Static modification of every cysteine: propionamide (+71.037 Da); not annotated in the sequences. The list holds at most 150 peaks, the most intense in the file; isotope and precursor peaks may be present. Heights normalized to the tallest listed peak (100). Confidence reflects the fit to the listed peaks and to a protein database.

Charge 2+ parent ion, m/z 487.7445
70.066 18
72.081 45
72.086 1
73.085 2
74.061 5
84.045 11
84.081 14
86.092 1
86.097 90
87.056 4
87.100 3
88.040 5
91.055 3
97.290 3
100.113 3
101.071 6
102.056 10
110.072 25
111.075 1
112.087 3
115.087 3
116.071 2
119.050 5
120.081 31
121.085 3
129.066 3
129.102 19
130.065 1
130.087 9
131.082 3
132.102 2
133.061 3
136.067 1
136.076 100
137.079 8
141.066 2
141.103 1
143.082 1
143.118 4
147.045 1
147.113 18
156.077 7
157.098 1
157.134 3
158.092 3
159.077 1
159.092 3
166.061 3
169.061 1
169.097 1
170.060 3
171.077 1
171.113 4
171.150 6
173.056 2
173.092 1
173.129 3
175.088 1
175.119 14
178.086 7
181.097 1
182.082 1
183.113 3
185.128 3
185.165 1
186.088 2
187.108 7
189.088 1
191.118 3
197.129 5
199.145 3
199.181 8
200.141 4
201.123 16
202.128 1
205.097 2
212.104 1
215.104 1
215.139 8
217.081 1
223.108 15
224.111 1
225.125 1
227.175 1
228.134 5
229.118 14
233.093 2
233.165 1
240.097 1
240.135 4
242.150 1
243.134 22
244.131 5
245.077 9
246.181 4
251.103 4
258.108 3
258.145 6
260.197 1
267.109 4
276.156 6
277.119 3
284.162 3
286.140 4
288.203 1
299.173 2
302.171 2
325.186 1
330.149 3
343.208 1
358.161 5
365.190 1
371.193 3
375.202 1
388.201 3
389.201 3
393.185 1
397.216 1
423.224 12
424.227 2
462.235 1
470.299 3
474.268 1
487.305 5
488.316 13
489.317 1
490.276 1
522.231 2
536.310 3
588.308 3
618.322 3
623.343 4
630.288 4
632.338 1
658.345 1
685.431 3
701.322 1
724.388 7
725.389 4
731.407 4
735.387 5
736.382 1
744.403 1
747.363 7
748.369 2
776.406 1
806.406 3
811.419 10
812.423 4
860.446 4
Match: YSTSIFEK
Chance of being right: 0.98
Mods: none
Calculated monoisotopic mass: 973.4757 Da
Backbone bonds with an ion: 7 of 7
Protein: Solute carrier family 2, facilitated glucose transporter member 1 (SLC2A1, P11166)
Residues: 293-300
Taxon: Homo sapiens
Termini: one end was not made by the enzyme
Residues the ladder does not order: none
Peak assignments: y1 = 147.113, y2 = 276.156, y3 = 423.224, y4 = 536.310, y5 = 623.343, y6 = 724.388, y7 = 811.419, b2 = 251.103, y1-H2O = 129.102, y1-NH3 = 130.087, y2-H2O = 258.145, b2-H2O = 233.093, a2 = 223.108, ST-H2O internal = 171.077, SI-CO internal = 173.129, SI-H2O internal = 183.113, ST internal = 189.088, SI internal = 201.123, FE internal = 277.119, TSI-H2O internal = 284.162, TSI internal = 302.171, STSI internal = 389.201, imm. T = 74.061, imm. E-H2O = 84.045, imm. K-NH3 = 84.081, imm. L/I = 86.097, imm. E = 102.056, imm. F = 120.081, imm. Y = 136.076, imm. L/I M+1 = 87.100, imm. F M+1 = 121.085, imm. Y M+1 = 137.079, SI internal M+1 = 202.128, a2 M+1 = 224.111, y3 M+1 = 424.227, y6 M+1 = 725.389, y7 M+1 = 812.423

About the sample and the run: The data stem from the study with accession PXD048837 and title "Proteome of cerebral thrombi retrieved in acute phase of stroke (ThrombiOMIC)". The origin of the sample is Homo sapiens. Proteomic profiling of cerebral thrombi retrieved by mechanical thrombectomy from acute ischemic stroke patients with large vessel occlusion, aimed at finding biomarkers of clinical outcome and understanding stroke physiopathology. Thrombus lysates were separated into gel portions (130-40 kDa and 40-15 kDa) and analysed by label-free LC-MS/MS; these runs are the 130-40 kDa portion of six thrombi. Sample conditions: material: cerebral thrombus; clinical group: acute ischemic stroke with large vessel occlusion; treatment: mechanical thrombectomy; extract: gel portion 130-40 kDa, in-gel tryptic digest. The digestion used trypsin. Precursors were fragmented using HCD; instrument: Q Exactive.